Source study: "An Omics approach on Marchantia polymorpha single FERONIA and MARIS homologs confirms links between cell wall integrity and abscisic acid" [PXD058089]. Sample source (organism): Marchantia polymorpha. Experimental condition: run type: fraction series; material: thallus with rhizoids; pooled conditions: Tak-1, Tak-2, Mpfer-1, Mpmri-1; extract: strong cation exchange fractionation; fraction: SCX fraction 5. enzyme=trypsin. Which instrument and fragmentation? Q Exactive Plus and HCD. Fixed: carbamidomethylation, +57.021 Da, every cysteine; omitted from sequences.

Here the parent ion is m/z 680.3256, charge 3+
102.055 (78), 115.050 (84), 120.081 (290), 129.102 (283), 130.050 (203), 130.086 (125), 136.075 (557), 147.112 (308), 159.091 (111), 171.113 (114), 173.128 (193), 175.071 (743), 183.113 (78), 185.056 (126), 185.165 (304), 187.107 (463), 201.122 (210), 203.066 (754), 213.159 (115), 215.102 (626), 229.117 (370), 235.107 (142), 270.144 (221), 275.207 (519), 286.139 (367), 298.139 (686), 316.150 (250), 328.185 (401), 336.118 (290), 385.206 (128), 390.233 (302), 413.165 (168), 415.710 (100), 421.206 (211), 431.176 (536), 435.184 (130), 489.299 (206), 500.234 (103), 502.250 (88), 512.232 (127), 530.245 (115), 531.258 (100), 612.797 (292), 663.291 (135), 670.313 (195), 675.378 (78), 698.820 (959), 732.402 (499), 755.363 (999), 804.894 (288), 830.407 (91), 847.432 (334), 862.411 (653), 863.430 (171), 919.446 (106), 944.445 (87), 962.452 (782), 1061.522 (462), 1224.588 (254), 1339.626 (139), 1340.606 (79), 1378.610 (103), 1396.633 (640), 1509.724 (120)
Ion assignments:
m/z 755.363: y13++
m/z 698.820: y12++
m/z 962.452: y8
m/z 203.066: b2
m/z 175.071: a2
m/z 298.139: b3-H2O
m/z 862.411: y15++
m/z 1396.633: y12
m/z 215.102: DV internal
m/z 136.075: Imm-Y
m/z 431.176: b4
m/z 275.207: y2
m/z 732.402: y6
m/z 187.107: y3-NH3++
m/z 1061.522: y9
m/z 328.185: IDV internal
m/z 229.117: ID internal
m/z 286.139: IGD internal
m/z 847.432: y7
m/z 147.112: y1
m/z 185.165: VI-CO internal
m/z 390.233: y3
m/z 612.797: y10++
m/z 336.118: GDY internal
m/z 804.894: y14++
m/z 129.102: y1-H2O
m/z 1224.588: y10
m/z 316.150: b3
m/z 201.122: SI internal
m/z 489.299: y4
m/z 670.313: y11++
m/z 173.128: SI-CO internal
m/z 413.165: b4-H2O
m/z 435.184: GDYV internal
m/z 385.206: DVIG internal
m/z 512.232: b5-H2O
m/z 185.056: b2-H2O
m/z 130.086: y1-NH3
m/z 1509.724: y13
m/z 213.159: VI internal
m/z 530.245: b5
m/z 171.113: IG internal
m/z 159.091: Imm-W
m/z 830.407: y7-NH3
m/z 502.250: a5
m/z 944.445: y8-H2O
m/z 183.113: SI-H2O internal
m/z 675.378: y5
Suggested sequence: DSIDVIGDYVDDGWVDKK
Match confidence: 0.99
Modified residues: none
Calculated mass: 2037.9531 Da
Precursor mass error: +0.9 ppm
Explained intensity: 88%
Bonds covered: 16 of 17
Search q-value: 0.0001
Observed mass: 2037.955 Da
Order not shown by the fragments: D1-S2